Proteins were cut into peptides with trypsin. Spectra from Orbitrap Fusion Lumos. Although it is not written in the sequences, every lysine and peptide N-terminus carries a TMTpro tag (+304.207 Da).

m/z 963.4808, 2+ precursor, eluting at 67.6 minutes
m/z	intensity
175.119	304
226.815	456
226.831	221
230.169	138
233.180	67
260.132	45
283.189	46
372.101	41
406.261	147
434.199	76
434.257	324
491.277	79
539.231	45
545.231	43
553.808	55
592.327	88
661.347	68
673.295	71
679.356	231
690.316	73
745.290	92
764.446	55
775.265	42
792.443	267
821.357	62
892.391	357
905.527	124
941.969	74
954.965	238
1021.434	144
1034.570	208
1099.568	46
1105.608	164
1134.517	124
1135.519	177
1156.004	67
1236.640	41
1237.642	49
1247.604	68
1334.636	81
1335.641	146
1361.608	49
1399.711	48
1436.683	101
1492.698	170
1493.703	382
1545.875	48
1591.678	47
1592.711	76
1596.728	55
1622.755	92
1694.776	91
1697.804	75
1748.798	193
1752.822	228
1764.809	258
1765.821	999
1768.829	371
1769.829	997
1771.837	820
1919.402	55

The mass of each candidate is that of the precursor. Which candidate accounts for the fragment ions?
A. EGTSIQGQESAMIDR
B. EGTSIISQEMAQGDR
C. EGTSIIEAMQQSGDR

C fits best. b and y ions that find a matching peak: 10 for A, 12 for B and 19 for C.

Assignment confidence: firm, 99%
Peak identities: y8 (892.391); b1 (434.257); y1 (175.119); b5 (792.443); precursor-NH3++ (954.965); b4 (679.356); b7 (1034.570); y14 (1492.698); b8 (1105.608); a1 (406.261); y9 (1021.434); y10 (1134.517); b6 (905.527); b3 (592.327); y12 (1334.636); b2 (491.277); y4 (434.199); y6 (690.316); y6-NH3 (673.295); b4-H2O (661.347); y11 (1247.604); y7 (821.357); a5 (764.446); b9 iso1 (1237.642); y5-NH3 (545.231); b9 (1236.640)